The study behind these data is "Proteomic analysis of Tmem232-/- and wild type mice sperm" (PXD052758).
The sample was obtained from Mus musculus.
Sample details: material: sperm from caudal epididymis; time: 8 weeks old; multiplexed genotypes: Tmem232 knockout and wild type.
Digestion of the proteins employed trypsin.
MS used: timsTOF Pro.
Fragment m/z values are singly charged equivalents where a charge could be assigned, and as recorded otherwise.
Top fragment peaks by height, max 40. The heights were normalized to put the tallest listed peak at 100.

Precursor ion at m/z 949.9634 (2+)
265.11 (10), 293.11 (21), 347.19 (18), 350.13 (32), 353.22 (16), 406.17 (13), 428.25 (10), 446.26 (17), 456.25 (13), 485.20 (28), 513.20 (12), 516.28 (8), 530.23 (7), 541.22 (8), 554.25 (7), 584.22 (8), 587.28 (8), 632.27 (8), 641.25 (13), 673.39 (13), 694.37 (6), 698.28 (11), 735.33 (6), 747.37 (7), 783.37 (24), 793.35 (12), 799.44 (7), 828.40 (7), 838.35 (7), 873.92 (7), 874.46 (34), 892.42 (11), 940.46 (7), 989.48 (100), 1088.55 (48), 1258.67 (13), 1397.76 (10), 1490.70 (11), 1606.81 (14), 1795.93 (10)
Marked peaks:
293.11,b2
347.19,y3
350.13,b3
406.17,internal GYQG
428.25,y4-18
446.26,y4
456.25,internal NIVE
485.20,a4
513.20,b4
641.25,b5
673.39,y6
698.28,b6
793.35,b7-18
799.44,y8-18
874.46,y9
892.42,b8-18
989.48,y10
1088.55,y11
1258.67,y13
1606.81,y16
Possible sequences:
1. YEGYQGLVDGGSNIVEAK, probability 0.99
Mods: none; Molecular formula: C83H127N21O30; Calculated monoisotopic mass: 1897.9058 Da; Intensity explained: 71%; Cleavages seen: 11 of 17; Taxon: Mus musculus